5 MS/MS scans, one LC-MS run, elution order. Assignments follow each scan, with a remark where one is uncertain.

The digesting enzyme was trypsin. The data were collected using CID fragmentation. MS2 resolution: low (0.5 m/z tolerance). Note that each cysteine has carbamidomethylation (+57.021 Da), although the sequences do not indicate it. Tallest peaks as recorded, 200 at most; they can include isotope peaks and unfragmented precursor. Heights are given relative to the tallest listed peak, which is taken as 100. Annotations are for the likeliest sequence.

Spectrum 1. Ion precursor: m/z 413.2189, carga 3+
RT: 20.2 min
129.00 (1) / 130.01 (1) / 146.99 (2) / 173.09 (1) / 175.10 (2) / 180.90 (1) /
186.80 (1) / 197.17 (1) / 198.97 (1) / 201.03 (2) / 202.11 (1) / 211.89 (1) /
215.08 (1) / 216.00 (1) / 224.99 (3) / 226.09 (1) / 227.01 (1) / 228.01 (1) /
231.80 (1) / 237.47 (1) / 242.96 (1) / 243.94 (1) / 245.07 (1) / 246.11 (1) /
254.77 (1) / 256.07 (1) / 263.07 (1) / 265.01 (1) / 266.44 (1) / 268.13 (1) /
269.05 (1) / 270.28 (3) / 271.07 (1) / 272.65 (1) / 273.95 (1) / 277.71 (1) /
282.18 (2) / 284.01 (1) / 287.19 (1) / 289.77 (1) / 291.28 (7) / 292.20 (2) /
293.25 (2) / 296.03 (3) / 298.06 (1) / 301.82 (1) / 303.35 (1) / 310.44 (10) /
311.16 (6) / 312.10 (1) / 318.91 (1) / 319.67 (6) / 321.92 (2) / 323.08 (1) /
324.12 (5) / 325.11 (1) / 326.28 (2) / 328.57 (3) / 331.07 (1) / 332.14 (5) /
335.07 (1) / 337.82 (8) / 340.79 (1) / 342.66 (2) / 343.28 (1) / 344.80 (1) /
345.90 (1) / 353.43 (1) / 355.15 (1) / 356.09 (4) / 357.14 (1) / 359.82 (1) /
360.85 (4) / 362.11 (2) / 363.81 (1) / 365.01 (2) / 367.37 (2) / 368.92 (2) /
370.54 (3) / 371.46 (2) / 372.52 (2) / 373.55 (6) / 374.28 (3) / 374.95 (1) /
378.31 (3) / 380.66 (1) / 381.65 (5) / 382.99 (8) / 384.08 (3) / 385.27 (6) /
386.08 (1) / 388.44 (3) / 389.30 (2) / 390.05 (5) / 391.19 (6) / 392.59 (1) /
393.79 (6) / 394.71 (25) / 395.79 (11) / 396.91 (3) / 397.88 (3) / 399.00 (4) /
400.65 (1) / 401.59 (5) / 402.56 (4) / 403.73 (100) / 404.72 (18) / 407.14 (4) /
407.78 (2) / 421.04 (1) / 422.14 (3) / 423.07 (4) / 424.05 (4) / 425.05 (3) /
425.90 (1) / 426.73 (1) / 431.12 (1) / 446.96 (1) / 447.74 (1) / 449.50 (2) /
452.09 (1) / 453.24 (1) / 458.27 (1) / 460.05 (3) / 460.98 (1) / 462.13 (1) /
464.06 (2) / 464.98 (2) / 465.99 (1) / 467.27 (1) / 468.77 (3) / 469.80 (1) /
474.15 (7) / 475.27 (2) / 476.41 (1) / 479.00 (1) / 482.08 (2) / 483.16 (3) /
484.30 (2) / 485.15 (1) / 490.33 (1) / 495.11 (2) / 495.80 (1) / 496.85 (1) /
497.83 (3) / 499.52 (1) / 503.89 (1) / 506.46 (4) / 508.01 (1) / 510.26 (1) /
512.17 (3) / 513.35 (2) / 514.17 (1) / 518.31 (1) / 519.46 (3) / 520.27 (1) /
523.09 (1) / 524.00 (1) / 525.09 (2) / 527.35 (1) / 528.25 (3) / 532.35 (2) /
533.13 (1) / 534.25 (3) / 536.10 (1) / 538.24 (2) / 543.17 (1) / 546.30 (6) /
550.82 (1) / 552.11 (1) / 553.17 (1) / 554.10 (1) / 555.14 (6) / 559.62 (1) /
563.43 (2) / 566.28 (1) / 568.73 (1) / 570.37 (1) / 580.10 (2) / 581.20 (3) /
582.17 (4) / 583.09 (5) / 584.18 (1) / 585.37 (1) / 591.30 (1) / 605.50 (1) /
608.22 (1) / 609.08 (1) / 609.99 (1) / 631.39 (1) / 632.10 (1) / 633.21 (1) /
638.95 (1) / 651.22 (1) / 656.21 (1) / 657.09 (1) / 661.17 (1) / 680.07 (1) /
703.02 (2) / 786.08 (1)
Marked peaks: none made
Likeliest peptide: EYVNGSNLITK
Assignment confidence: low, 40%
Other candidates: none
Measured neutral mass: 1236.635 Da

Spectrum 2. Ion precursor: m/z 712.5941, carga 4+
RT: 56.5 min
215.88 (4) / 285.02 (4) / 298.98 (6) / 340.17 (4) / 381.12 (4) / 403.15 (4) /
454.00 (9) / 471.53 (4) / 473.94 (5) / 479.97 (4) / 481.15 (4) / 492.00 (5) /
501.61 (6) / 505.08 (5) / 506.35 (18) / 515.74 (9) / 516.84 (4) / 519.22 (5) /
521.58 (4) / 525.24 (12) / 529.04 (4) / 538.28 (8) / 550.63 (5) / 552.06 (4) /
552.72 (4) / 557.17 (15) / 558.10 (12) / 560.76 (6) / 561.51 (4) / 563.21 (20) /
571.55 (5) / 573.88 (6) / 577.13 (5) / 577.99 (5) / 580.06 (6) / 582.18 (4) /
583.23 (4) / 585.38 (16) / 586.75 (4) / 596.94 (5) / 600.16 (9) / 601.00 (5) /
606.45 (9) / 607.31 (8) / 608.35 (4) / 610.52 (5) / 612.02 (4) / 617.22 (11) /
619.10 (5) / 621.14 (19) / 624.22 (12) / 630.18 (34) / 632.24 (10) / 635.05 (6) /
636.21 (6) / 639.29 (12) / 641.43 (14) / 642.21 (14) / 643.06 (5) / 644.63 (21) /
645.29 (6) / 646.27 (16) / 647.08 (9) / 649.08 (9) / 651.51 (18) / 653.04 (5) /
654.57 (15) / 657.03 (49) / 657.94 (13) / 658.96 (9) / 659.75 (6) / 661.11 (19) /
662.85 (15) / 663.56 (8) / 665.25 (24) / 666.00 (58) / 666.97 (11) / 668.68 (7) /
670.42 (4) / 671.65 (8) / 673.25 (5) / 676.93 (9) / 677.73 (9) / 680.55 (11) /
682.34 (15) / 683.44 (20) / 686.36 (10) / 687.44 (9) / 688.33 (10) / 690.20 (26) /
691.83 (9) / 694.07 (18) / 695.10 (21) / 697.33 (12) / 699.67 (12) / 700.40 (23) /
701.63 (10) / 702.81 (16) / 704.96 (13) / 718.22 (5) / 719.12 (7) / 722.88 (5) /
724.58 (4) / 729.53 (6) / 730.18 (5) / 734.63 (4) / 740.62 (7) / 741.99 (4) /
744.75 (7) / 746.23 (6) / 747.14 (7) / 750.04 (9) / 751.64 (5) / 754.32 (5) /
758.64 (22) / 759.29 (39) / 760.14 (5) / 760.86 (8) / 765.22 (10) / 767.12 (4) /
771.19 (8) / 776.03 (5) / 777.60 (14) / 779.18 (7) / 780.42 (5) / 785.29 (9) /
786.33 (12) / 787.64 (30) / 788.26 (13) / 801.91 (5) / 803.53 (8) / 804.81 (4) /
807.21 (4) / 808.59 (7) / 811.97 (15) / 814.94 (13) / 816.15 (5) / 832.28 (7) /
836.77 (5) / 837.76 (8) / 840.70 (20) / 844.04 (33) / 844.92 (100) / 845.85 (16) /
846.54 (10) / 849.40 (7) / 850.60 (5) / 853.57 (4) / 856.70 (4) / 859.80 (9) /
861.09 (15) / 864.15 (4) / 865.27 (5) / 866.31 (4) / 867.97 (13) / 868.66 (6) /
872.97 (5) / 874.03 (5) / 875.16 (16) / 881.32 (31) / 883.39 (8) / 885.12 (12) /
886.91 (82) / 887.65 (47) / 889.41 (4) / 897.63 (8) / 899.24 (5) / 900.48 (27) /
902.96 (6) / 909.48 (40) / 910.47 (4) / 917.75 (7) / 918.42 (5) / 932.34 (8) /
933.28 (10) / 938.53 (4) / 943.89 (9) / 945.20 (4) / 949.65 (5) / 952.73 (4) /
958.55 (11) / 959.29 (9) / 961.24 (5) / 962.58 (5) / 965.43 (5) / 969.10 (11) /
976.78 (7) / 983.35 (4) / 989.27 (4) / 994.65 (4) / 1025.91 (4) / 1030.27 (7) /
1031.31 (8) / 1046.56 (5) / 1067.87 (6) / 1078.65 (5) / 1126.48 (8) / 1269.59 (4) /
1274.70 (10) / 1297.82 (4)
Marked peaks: 759.29 = y14^2 | 787.64 = y15^2 +G | 844.92 = y16^2 +D | 909.48 = y17^2 +E | 557.17 = b5 | 959.29 = b9 | 666.00 = b13^2 | 844.04 = b24^3 | 697.33 = b7-H2O | 1274.70 = y24^2 or b12
Likeliest peptide: IGEEQSAEDAEDGPPELLFIHGGHTAK
Assignment confidence: low, 60%
Other candidates: none
Measured neutral mass: 2846.347 Da

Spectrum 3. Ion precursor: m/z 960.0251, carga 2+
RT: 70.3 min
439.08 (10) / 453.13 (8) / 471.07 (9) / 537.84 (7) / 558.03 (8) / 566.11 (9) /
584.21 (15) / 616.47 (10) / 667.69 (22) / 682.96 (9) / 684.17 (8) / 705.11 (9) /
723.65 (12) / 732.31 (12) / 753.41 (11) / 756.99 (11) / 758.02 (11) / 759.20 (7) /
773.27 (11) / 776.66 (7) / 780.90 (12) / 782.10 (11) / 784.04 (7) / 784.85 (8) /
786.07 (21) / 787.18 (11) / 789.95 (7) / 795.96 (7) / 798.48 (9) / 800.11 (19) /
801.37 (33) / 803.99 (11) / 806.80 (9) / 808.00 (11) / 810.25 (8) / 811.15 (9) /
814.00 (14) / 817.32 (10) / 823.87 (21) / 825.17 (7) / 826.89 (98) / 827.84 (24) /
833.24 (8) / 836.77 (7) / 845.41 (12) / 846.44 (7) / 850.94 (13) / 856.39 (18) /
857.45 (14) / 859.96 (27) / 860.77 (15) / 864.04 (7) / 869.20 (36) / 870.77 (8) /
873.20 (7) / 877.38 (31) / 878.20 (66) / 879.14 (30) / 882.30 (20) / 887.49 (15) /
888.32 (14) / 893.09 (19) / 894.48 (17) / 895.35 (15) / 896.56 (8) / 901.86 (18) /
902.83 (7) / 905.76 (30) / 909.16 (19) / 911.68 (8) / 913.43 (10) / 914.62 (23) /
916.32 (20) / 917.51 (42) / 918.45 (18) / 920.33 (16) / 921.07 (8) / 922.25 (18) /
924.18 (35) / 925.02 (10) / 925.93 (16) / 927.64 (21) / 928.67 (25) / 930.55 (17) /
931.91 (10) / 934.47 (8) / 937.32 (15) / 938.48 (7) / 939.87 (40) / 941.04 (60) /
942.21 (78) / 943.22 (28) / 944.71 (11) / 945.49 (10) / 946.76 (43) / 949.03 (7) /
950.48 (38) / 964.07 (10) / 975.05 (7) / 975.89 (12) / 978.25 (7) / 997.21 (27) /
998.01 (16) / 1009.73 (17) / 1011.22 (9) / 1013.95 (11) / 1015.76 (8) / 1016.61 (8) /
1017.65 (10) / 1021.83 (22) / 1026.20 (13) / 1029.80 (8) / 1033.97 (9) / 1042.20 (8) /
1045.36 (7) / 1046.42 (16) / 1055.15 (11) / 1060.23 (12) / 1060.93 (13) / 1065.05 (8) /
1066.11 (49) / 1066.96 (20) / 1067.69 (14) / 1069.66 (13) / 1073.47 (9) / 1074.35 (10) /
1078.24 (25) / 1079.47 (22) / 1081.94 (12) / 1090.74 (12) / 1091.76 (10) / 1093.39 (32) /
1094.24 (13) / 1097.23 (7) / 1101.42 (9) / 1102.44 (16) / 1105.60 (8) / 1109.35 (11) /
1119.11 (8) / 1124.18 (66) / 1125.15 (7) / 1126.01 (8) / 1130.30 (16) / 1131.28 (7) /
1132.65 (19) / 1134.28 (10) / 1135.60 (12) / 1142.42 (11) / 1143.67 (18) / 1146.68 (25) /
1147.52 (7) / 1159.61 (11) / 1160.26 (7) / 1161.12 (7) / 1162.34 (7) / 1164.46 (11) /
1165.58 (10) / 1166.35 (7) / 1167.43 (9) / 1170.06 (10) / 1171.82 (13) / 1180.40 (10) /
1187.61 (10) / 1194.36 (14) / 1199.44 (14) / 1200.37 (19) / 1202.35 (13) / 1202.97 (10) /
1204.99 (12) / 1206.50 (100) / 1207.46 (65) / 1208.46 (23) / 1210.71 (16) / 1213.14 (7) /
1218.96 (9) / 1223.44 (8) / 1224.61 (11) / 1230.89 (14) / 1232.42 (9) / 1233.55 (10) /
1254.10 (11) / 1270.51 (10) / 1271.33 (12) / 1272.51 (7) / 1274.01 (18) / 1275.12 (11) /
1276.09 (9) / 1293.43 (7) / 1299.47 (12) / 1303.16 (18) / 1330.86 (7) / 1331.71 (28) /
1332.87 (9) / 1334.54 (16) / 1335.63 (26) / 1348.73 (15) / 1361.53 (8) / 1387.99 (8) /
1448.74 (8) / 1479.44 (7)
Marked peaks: none made
Likeliest peptide: unknown
Measured neutral mass: 1918.036 Da

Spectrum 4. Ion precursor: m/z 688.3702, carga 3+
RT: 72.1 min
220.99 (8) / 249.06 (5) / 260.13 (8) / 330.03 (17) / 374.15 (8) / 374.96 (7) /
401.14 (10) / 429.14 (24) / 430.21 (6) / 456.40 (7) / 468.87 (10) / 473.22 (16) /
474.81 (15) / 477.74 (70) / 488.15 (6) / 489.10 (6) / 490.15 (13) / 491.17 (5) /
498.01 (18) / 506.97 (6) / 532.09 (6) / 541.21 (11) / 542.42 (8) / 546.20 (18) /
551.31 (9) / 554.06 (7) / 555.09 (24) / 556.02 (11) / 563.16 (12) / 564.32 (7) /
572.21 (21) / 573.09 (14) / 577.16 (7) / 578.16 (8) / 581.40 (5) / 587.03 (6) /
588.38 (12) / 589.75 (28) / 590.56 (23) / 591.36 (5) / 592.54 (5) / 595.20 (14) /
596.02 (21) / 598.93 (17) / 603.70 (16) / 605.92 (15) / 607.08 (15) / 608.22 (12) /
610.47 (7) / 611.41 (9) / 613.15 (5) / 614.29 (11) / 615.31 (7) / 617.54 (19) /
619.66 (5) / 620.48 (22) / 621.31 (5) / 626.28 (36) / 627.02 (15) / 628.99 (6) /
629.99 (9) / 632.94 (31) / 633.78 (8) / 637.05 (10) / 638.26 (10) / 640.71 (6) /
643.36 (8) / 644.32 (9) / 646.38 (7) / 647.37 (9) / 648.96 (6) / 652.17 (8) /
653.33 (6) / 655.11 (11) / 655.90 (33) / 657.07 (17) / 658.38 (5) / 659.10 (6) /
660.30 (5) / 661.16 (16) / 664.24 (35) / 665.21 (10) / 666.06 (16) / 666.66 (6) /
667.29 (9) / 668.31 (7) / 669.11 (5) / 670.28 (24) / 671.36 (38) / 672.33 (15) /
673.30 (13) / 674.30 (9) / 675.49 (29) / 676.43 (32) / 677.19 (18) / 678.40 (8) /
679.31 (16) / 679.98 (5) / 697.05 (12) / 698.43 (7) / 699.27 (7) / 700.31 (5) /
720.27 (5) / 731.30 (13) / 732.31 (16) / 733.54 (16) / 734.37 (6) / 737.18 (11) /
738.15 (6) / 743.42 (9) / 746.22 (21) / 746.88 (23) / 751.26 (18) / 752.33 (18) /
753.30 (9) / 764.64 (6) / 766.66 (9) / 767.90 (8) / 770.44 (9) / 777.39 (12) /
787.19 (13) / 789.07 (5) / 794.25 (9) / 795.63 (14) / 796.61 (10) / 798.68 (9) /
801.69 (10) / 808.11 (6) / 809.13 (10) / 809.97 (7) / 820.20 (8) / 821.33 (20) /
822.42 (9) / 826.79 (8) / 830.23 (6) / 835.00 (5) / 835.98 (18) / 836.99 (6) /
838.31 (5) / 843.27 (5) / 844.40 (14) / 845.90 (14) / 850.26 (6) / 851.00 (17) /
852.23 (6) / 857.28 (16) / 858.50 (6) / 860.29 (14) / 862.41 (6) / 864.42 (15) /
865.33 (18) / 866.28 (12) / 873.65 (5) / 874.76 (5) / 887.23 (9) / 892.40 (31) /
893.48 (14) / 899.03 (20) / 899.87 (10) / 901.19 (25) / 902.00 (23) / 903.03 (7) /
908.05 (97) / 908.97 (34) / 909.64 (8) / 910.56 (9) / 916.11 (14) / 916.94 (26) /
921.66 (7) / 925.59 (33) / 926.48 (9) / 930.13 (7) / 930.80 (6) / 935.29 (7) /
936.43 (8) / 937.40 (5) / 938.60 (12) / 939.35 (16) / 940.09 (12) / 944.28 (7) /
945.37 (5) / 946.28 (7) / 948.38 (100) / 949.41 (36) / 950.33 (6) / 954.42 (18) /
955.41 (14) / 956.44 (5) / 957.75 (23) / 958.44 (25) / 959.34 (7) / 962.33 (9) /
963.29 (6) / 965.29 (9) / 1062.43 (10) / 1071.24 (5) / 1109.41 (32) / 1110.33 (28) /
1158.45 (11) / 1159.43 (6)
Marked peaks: 374.15 = y4 | 473.22 = y5 +V | 671.36 = y7 +VV | 770.44 = y8 +V | 477.74 = y10^2 +PS | 908.05 = y17^2 | 249.06 = b2 +TF | 962.33 = b8 | 1109.41 = b9 +F | 647.37 = b11^2 +PS | 697.05 = b12^2 +V | 551.31 = y11^2 or y16^3 | 672.33 = y7+i | 963.29 = b8+i | 1110.33 = b9+i
Likeliest peptide: TFYGLHQDFPSVVVVGLGK
Assignment confidence: high, 85%
Other candidates: none
Mods: none | Measured neutral mass: 2062.089 Da

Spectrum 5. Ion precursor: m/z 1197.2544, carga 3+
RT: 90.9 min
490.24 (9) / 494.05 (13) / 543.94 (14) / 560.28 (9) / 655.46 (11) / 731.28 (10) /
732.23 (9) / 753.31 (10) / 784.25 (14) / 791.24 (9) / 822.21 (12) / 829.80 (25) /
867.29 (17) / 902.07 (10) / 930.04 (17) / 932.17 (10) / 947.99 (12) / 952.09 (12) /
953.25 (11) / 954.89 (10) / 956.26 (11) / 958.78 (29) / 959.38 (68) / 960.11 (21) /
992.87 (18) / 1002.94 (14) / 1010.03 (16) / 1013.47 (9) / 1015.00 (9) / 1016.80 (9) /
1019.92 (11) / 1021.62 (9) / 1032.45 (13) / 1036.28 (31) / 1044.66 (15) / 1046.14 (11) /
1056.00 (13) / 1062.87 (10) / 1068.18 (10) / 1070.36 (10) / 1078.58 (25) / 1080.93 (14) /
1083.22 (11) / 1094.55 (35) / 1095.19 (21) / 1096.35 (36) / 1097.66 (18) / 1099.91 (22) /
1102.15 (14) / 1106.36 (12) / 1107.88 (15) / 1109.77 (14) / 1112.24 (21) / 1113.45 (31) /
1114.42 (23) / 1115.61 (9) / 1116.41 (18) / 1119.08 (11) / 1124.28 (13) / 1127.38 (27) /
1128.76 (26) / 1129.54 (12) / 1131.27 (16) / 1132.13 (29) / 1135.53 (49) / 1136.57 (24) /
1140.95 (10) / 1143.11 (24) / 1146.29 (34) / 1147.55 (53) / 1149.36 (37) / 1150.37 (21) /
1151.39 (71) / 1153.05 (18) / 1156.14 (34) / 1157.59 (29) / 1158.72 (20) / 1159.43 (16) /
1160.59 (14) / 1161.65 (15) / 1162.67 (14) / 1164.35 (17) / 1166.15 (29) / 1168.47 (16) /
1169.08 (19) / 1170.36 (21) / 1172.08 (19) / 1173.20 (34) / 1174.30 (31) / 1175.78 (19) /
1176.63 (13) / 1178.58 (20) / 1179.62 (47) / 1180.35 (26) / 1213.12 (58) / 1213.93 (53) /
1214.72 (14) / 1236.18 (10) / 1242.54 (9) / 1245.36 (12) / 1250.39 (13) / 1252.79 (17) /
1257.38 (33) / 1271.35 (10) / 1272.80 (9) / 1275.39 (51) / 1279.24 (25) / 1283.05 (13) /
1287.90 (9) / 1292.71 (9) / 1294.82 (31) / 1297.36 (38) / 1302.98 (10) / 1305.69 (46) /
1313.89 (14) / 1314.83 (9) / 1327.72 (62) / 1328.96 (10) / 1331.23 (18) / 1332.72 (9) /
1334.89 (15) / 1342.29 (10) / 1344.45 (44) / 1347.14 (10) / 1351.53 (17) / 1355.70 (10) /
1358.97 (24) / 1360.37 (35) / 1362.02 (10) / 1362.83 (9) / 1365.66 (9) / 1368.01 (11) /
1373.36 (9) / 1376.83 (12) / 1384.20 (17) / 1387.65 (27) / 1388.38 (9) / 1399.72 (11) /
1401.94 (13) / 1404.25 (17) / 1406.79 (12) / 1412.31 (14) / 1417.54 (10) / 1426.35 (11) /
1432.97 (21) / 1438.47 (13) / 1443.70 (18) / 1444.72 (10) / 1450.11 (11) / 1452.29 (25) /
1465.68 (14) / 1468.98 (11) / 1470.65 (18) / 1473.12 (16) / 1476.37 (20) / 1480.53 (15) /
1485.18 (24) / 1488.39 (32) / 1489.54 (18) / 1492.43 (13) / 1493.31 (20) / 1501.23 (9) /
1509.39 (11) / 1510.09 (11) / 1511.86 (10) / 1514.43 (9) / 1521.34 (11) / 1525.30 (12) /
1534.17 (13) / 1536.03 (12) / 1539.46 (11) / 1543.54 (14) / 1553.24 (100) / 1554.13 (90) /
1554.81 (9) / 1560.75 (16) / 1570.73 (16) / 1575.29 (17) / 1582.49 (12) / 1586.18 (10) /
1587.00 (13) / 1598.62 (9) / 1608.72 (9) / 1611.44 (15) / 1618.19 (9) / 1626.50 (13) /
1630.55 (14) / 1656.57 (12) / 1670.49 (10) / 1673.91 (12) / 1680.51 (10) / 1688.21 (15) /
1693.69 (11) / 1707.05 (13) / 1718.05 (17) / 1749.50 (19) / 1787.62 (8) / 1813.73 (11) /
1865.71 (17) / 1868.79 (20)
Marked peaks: none made
Likeliest peptide: no peptide assigned
Measured neutral mass: 3588.741 Da